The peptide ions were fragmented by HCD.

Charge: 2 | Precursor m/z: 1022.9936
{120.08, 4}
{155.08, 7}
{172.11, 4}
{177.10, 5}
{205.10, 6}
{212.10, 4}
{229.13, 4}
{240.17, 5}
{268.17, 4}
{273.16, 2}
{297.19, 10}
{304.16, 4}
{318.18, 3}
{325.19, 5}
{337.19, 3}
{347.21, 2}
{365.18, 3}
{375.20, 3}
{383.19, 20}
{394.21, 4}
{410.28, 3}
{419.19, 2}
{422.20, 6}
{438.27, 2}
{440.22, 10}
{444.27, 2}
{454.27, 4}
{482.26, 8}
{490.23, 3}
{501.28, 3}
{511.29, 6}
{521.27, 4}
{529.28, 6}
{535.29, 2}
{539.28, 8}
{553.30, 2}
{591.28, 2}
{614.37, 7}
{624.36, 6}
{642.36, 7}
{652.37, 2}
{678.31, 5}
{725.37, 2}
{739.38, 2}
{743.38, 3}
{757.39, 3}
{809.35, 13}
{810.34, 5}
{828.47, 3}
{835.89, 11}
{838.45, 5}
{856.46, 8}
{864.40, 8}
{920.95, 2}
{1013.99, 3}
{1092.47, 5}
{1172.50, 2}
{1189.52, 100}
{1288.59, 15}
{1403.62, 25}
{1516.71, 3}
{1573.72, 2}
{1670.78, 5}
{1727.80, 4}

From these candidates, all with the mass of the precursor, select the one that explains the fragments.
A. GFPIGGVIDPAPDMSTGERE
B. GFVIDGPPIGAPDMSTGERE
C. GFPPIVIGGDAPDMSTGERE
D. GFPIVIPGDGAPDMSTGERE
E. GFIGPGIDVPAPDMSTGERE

Choice E (GFIGPGIDVPAPDMSTGERE). Matched ions (b and y): 13 for A, 8 for B, 8 for C, 8 for D and 23 for E.

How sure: high, 99%
Marked peaks: 1189.52 -> y11; 1403.62 -> y13; 383.19 -> int PGID; 1288.59 -> y12; 809.35 -> y7; 835.89 -> y16 2+; 482.26 -> int PGIDV; 864.40 -> y17 2+; 856.46 -> b9; 614.37 -> a7; 642.36 -> b7; 155.08 -> int GP; 624.36 -> b7-H2O; 205.10 -> b2; 529.28 -> b6; 325.19 -> int IGPG; 838.45 -> b9-H2O; 1670.78 -> y16; 1092.47 -> y10; 678.31 -> y6; 177.10 -> a2; 268.17 -> int IGP; 1727.80 -> y17; 304.16 -> y2; 212.10 -> int GPG; 120.08 -> Imm-F; 501.28 -> a6; 375.20 -> b4; 318.18 -> b3; 828.47 -> a9; 1013.99 -> precursor-H2O 2+; 757.39 -> b8; 1516.71 -> y14; 490.23 -> y4; 591.28 -> y5; 920.95 -> y18 2+; 739.38 -> b8-H2O; 1573.72 -> y15; 1172.50 -> y11-NH3; 347.21 -> a4